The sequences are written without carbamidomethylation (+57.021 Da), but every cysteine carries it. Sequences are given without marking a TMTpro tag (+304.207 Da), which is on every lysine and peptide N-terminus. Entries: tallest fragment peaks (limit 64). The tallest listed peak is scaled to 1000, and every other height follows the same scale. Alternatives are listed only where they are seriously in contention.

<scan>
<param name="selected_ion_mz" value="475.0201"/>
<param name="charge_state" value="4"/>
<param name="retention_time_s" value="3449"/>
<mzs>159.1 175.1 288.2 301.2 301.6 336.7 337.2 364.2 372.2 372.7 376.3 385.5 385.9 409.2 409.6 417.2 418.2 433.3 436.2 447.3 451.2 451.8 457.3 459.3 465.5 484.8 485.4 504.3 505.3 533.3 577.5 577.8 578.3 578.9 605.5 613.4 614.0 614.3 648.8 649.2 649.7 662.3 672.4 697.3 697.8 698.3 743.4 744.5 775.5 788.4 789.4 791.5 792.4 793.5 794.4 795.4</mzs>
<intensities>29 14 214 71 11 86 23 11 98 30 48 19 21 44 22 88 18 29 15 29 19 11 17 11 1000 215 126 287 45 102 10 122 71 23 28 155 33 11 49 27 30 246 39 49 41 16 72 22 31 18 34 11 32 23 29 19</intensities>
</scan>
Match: GAAPAAWPHEPGK
Est. probability: 99%
PTMs: only the fixed ones
Molecular formula: C75[13C]14H135N19[15N]4O22
Theoretical neutral mass: 1896.0503 Da
Share of listed intensity explained: 58%
Backbone bonds with an ion: 6 of 12
Protein: Phosphate-binding protein (KY5_3809, A0A291QBG6)
Taxon: Streptomyces formicae
Measured neutral mass: 1896.051 Da
Residues whose order the peaks leave open: G1-A3, P8-E10, P11-K13
What each peak is: 605.5 [y3]; 484.8 [y6(2+)]; 577.8 [y7(2+)]; 613.4 [y8(2+)]; 648.8 [y9(2+)]; 697.3 [y10(2+)]; 504.3 [b3]; 672.4 [b5]; 336.7 [b5(2+)]; 743.4 [b6]; 372.2 [b6(2+)]; 465.5 [b7(2+) or y10(3+)]; 159.1 [imm W]; 505.3 [b3 13C]; 744.5 [b6 13C]

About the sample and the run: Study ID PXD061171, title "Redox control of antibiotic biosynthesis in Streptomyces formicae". The biological material was derived from Streptomyces formicae. Sample details: material: whole-cell biomass; medium: SFM agar; time: 5 days growth. Proteolysis was carried out with trypsin. Acquisition: CID on Orbitrap Eclipse. Fragment tolerance: 0.5 m/z.